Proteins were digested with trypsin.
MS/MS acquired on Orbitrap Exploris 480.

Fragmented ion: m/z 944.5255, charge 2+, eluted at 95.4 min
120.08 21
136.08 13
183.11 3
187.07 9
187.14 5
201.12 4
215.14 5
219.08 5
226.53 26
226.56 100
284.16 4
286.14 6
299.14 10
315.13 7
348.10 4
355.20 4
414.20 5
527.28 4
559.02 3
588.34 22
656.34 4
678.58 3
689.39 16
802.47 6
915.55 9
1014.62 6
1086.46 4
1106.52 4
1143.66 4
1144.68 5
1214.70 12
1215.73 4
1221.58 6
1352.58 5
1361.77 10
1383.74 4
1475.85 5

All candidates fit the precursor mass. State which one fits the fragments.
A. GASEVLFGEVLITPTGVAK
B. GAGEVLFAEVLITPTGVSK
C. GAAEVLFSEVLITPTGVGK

Candidate B.

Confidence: firm, 99%
Ion assignments: 588.34 y6, 689.39 y7, 802.47 y8, 915.55 y9, 1014.62 y10, 1143.66 y11, 1214.70 y12, 1361.77 y13, 315.13 b4, 414.20 b5, 527.28 b6, 656.34 b7-H2O, 286.14 int GEV, 355.20 int PTGV, 120.08 imm. F